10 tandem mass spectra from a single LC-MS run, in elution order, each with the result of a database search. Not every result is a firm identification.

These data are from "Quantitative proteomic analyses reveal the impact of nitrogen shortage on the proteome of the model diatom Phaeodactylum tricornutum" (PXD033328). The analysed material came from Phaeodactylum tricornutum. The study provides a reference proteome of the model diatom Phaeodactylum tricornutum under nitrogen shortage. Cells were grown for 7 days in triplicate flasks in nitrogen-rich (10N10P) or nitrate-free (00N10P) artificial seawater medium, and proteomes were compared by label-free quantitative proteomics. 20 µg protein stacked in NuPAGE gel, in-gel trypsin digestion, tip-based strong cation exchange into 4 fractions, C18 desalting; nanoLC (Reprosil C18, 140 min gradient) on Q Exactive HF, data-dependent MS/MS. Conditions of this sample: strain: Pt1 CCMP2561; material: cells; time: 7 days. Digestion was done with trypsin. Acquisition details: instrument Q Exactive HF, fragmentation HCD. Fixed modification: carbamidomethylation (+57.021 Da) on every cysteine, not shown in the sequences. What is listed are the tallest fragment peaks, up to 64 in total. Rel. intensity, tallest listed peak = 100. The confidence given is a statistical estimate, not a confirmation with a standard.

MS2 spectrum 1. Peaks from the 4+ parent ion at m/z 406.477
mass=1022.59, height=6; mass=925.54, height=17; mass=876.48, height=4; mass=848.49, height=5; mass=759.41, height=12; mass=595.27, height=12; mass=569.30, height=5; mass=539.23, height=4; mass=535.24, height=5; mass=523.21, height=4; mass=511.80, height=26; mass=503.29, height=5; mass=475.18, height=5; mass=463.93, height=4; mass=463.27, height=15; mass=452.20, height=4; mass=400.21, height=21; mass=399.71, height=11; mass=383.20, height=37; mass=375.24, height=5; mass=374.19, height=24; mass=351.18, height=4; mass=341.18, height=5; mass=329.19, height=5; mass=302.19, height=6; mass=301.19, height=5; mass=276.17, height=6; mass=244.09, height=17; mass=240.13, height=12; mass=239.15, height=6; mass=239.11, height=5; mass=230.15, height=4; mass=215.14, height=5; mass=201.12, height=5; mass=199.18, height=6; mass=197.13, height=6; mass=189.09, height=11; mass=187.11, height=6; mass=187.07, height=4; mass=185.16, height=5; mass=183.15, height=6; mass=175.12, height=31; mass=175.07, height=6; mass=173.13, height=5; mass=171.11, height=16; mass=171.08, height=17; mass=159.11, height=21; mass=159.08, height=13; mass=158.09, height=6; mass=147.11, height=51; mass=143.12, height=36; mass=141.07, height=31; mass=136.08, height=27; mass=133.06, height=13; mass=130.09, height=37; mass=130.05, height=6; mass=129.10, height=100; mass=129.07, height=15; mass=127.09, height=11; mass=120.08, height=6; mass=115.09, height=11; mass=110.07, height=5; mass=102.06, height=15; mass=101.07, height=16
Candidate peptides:
* TDQQKPPDRLPTVK	weak
Matched peaks:
- y1 +K, 147.11
- y8, 925.54
- y8++, 463.27
- y9 +P, 1022.59
- y9++, 511.80
- y1-H2O, 129.10
- y1-NH3, 130.09
- a2, 189.09
- immonium Q, 101.07

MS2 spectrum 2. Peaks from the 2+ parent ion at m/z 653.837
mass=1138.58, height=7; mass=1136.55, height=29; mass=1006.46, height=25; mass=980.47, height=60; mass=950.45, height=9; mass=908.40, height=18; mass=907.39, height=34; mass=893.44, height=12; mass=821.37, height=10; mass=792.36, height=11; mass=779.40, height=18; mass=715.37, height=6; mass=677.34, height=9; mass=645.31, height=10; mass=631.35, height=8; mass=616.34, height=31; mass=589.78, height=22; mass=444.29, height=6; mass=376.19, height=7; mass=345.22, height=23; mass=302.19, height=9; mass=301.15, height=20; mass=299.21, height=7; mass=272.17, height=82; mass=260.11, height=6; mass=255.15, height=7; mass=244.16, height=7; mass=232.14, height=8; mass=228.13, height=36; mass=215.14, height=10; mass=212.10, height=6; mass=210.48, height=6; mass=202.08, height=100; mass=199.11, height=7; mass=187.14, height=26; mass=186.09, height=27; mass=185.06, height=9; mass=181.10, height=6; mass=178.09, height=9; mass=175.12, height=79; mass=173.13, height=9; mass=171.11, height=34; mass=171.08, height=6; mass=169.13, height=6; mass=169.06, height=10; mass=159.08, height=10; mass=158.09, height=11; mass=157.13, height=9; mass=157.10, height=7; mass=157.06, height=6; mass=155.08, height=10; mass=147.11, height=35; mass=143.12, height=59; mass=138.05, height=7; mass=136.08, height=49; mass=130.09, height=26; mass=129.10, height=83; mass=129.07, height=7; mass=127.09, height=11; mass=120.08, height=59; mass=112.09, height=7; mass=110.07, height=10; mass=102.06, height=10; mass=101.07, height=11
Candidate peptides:
* AVGVSNYGVDAVR	strong
Matched peaks:
- y1 +R, 175.12
- y3 +AV, 345.22
- y6 +GVD, 616.34
- y7 +Y, 779.40
- y8 +N, 893.44
- y9 +S, 980.47
- y11 +GV, 1136.55
- b2 +AV, 171.11
- b3 +G, 228.13
- y1-NH3, 158.09
- a2, 143.12
- int VSN, 301.15
- immonium R-NH3, 112.09
- immonium Y, 136.08

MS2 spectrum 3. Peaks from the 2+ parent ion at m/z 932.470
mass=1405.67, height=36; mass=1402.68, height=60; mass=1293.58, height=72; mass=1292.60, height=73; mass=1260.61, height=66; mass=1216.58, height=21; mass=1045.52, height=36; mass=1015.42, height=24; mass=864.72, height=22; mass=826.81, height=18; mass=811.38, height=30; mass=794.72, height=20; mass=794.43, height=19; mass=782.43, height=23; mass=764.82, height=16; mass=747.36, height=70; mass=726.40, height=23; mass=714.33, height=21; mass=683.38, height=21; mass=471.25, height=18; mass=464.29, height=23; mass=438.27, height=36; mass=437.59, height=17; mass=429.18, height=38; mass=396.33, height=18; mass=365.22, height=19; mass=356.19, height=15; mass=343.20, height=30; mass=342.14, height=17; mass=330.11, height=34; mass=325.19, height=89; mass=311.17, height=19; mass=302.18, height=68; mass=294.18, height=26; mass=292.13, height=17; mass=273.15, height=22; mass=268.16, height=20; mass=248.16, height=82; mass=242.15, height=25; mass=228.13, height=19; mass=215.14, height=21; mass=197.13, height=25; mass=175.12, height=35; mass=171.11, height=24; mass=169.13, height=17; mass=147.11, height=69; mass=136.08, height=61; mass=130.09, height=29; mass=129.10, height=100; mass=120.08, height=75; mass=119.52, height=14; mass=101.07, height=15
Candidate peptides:
* KGSPTPTLDEYAENITK	strong
Matched peaks:
- y1 +K, 147.11
- y2 +T, 248.16
- b3 +KGS, 273.15
- b5 +PT, 471.25
- b8 +PTL, 782.43
- b12, 1260.61
- y1-H2O, 129.10
- y1-NH3, 130.09
- immonium Y, 136.08

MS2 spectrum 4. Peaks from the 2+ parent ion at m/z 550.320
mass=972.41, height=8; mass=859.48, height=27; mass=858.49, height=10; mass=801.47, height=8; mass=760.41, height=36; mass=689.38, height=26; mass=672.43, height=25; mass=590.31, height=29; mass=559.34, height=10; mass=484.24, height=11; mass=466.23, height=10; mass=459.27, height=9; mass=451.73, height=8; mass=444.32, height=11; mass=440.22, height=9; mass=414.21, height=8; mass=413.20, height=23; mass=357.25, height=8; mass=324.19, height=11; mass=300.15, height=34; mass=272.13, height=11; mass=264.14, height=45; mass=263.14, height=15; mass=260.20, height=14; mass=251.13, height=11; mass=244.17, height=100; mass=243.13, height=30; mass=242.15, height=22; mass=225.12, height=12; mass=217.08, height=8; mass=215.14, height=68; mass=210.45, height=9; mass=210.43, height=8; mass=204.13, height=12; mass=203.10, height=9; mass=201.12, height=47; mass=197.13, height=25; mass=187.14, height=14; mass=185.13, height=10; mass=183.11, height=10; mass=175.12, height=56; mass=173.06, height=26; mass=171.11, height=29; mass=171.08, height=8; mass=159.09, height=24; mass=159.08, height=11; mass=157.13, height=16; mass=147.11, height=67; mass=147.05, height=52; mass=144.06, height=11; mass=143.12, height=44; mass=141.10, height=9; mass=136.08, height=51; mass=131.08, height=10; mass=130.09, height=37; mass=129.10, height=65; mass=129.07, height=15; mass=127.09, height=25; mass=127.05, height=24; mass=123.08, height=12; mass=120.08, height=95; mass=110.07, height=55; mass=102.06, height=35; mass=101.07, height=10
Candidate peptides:
* AGLADTLTIPK	very strong
Matched peaks:
- y1 +K, 147.11
- y2 +P, 244.17
- y3 +I, 357.25
- y6 +TLT, 672.43
- y8 +AD, 858.49
- b2 +AG, 129.07
- b3 +L, 242.15
- y1-H2O, 129.10
- y1-NH3, 130.09
- a2, 101.07

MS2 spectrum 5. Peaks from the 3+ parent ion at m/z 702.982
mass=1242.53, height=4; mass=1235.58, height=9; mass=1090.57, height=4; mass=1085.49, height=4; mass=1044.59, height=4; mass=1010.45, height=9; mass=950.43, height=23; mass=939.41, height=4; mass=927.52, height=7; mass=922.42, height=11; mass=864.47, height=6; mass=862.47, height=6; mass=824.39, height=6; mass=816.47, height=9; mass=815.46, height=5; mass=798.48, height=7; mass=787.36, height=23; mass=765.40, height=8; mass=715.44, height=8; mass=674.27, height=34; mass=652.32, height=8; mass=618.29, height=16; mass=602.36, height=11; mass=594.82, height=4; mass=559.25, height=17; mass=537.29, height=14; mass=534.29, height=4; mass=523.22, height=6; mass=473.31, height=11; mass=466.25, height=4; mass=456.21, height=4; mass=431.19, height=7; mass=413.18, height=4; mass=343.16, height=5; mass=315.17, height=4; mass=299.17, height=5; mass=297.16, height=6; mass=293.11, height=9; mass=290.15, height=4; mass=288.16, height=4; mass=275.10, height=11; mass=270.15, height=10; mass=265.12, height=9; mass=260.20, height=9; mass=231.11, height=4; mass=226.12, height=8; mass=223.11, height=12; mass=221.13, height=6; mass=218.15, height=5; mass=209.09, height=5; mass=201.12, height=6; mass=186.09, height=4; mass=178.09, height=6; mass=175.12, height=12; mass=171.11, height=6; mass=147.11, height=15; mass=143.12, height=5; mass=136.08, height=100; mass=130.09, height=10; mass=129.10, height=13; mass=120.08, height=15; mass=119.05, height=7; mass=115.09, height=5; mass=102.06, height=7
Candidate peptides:
* EPSYFTFPQADNYKEDR	strong
Matched peaks:
- y1 +R, 175.12
- y2 +D, 290.15
- y6, 824.39
- y7 +D, 939.41
- y8 +A, 1010.45
- y10 +PQ, 1235.58
- y10++, 618.29
- b2-H2O, 209.09
- a1, 102.06
- int PQA, 297.16
- immonium F, 120.08
- immonium Y, 136.08

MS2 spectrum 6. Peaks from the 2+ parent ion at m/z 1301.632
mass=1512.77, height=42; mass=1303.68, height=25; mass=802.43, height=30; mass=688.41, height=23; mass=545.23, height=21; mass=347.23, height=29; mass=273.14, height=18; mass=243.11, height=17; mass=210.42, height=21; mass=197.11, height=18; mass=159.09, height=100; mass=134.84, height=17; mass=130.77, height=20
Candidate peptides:
* DAAWTANVNM(ox)PIDGTNINGANVSIK	weak
Matched peaks:
- y3 +SIK, 347.23
- y7, 688.41
- y8 +N, 802.43
- y15, 1512.77
- b5, 545.23
- immonium W, 159.09

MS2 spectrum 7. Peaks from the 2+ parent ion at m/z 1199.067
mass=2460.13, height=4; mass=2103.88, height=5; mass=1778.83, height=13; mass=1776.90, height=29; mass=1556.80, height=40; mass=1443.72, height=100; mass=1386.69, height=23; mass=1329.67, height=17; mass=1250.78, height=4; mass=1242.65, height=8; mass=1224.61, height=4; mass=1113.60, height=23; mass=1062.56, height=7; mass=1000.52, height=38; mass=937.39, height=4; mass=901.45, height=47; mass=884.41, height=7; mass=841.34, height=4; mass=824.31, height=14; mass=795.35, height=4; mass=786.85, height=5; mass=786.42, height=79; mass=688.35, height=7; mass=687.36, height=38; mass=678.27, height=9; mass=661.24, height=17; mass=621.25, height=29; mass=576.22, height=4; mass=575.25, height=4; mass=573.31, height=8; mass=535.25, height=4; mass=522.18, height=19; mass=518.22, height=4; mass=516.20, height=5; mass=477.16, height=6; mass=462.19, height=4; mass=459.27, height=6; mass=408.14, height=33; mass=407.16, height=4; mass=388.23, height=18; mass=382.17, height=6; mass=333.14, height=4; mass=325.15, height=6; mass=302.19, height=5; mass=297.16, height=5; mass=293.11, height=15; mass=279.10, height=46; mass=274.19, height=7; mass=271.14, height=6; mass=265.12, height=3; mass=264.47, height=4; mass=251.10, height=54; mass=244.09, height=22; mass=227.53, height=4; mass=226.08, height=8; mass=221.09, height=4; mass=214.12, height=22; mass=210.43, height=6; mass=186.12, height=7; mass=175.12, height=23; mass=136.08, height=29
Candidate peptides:
* DYENVGYLGGSEIVDVNNANVR	very strong
Matched peaks:
- y1 +R, 175.12
- y2 +V, 274.19
- y3 +N, 388.23
- y4 +A, 459.27
- y5 +N, 573.31
- y6 +N, 687.36
- y7 +V, 786.42
- y8 +D, 901.45
- y9 +V, 1000.52
- y10 +I, 1113.60
- y11 +E, 1242.65
- y12 +S, 1329.67
- y13 +G, 1386.69
- y14 +G, 1443.72
- y15 +L, 1556.80
- y17 +GY, 1776.90
- b2 +DY, 279.10
- b3 +E, 408.14
- b4 +N, 522.18
- b5 +V, 621.25
- b6 +G, 678.27
- b7 +Y, 841.34
- y8-NH3, 884.41
- b6-NH3, 661.24
- b7-NH3, 824.31
- b8-NH3, 937.39
- a2, 251.10
- int NV-CO, 186.12
- int NV, 214.12
- int GY, 221.09
- int EN-H2O, 226.08
- int EN, 244.09
- int YE-CO, 265.12
- int NVG, 271.14
- int YE, 293.11
- int YEN, 407.16
- immonium Y, 136.08

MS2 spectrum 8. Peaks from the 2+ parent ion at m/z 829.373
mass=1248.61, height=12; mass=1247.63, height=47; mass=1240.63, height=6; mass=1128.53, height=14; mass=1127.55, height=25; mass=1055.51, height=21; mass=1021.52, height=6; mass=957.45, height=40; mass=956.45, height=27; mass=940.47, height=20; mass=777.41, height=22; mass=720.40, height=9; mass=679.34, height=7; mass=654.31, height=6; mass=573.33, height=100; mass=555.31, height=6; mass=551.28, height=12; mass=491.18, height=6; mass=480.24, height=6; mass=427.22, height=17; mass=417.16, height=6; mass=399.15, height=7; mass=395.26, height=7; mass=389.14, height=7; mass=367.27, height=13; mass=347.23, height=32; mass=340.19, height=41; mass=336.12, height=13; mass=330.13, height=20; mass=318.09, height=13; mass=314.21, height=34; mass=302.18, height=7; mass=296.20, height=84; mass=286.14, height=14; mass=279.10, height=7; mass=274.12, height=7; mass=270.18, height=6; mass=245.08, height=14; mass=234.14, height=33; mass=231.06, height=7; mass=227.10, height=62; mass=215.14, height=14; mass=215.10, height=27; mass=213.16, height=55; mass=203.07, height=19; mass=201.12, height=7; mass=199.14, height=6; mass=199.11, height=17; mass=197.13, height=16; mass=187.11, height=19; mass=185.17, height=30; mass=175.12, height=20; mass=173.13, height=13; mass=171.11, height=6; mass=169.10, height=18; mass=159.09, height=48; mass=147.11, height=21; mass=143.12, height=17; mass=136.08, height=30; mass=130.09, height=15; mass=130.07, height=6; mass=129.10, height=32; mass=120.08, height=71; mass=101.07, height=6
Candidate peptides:
* VDDSWDYGFPELSK	very strong
Matched peaks:
- y1 +K, 147.11
- y2 +S, 234.14
- y3 +L, 347.23
- y5 +PE, 573.33
- y6 +F, 720.40
- y7 +G, 777.41
- y8 +Y, 940.47
- y9 +D, 1055.51
- b2 +VD, 215.10
- b3 +D, 330.13
- b4 +S, 417.16
- y1-H2O, 129.10
- y1-NH3, 130.09
- y5-H2O, 555.31
- b4-H2O, 399.15
- a2, 187.11
- int DDS, 318.09
- int DYG, 336.12
- int PEL, 340.19
- int DSW, 389.14
- int PELS, 427.22
- immonium F, 120.08
- immonium Y, 136.08
- immonium W, 159.09

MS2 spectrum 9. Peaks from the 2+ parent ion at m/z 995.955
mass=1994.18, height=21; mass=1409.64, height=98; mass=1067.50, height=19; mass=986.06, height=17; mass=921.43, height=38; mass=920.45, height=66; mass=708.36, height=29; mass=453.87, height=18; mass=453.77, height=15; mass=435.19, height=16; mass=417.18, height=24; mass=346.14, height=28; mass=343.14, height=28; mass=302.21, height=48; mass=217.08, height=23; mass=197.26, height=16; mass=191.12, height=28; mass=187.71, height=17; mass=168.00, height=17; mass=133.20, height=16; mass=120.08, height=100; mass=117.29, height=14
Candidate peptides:
* AFDTFPNMFPDEQYLR	strong
Matched peaks:
- y5, 708.36
- y7 +PD, 920.45
- y8 +F, 1067.50
- y11 +PNM, 1409.64
- b4, 435.19
- b4-H2O, 417.18
- a2, 191.12
- int DT, 217.08
- int PNM, 343.14
- immonium F, 120.08

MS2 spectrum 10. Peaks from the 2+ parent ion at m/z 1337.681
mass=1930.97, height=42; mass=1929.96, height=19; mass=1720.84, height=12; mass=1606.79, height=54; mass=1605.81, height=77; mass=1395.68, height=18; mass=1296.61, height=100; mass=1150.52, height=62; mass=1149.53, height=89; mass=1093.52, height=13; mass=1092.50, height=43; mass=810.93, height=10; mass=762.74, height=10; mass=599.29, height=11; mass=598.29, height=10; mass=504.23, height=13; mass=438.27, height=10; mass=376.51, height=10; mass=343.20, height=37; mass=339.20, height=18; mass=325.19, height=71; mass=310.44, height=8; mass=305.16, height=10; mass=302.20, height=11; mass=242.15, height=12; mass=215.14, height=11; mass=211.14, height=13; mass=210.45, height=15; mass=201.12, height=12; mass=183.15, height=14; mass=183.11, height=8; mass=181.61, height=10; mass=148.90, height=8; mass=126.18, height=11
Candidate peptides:
* AAVTLSSDPINPIVFGPGPNEEFFR	strong
Matched peaks:
- y4, 598.29
- y9, 1092.50
- y10 +G, 1149.53
- y11 +F, 1296.61
- y12 +V, 1395.68
- y14 +PI, 1605.81
- y17 +PIN, 1929.96
- b3 +AAV, 242.15
- b4 +T, 343.20
- y2-NH3, 305.16
- b4-H2O, 325.19
- b5-H2O, 438.27
- b20-NH3, 1930.97
- int VT-H2O, 183.11
- int PI-CO, 183.15
- int VT, 201.12
- int PI, 211.14
- int TL, 215.14